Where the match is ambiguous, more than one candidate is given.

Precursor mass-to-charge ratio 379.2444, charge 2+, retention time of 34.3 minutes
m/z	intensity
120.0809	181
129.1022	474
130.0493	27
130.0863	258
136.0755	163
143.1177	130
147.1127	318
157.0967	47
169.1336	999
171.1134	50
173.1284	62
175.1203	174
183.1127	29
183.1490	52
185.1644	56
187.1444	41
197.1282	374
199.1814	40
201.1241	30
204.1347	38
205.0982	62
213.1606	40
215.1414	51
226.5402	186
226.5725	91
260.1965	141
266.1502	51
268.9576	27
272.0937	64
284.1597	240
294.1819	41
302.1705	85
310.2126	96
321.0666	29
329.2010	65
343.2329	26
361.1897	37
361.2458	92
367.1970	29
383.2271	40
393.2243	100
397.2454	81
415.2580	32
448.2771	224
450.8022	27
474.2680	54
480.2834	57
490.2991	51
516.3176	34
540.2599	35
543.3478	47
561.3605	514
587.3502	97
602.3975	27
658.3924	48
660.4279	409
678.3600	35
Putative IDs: {"PVLSTLK": 0.99}
Elemental formula: C35H64N8O10 | Theoretical neutral mass: 756.4745 Da | Mass error: -0.4 ppm | Bond coverage: 6 of 6 | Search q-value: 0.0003 | Source protein: NADH-quinone oxidoreductase subunit NuoF (CBS1_03035, A0ABX5QRD5) | Observed mass: 756.474 Da | Termini: one end was not made by the enzyme | Order taken from the database: none
Assignments: 129.1022 [y1-H2O]; 130.0863 [y1-NH3]; 147.1127 [y1]; 169.1336 [a2]; 173.1284 [int. LS-CO]; 183.1127 [int. LS-H2O]; 185.1644 [int. VL-CO]; 197.1282 [b2]; 201.1241 [int. LS]; 213.1606 [int. VL]; 260.1965 [y2]; 284.1597 [int. LST-H2O]; 302.1705 [int. LST]; 310.2126 [b3]; 343.2329 [y3-H2O]; 361.2458 [y3]; 397.2454 [b4]; 415.2580 [int. LSTL]; 448.2771 [y4]; 480.2834 [b5-H2O]; 543.3478 [y5-H2O]; 561.3605 [y5]; 660.4279 [y6]

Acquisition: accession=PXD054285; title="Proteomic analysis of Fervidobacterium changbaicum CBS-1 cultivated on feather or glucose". Sample origin: Fervidobacterium changbaicum. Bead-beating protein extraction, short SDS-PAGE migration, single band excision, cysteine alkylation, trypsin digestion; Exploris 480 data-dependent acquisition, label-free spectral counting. Sample details: strain: CBS-1; genome: CP026721. Protein digestion was performed with trypsin. Data acquired on Orbitrap Exploris 480.